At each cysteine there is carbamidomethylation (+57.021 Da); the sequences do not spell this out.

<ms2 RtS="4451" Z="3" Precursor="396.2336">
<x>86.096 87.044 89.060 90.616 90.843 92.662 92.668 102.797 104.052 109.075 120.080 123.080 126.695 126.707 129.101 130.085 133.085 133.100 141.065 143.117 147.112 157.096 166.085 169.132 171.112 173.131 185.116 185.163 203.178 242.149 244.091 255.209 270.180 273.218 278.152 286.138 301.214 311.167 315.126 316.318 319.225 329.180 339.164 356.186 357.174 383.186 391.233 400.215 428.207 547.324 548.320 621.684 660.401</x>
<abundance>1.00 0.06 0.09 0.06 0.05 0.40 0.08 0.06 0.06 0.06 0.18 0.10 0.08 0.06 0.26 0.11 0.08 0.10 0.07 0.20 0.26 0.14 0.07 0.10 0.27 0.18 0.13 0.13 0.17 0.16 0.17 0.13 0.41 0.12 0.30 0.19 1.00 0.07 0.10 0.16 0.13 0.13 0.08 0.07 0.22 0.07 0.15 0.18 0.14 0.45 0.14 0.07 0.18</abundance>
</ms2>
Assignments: 86.096 imm. L/I | 547.324 y5 | 270.180 VIG internal | 278.152 y2 | 147.112 y1 | 129.101 y1-H2O | 357.174 b4 | 286.138 DGL internal | 400.215 a5 | 660.401 y6 | 244.091 b3 | 242.149 GLA internal | 391.233 y3 | 428.207 b5 | 329.180 a4 | 130.085 y1-NH3 | 339.164 b4-H2O | 104.052 imm. M
Peptide call: ADGLAVIGVLMK - firm
Mods: none
Elemental formula: C53H95N13O15S
Precursor error: -0.1 ppm
Explained intensity: 47%
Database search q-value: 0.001
Protein: Carbonic anhydrase 1 (CA1, P00915)
Organism: Homo sapiens
Precursor neutral mass: 1185.679 Da
Stretches of unproven order: A1-G3, G8-V9

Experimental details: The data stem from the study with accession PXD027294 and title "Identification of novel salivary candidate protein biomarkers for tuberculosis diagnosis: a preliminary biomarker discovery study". Taxonomy: Homo sapiens. Conditions of this sample: material: saliva. Proteolysis: trypsin. Instrument = Q Exactive; fragmentation = HCD.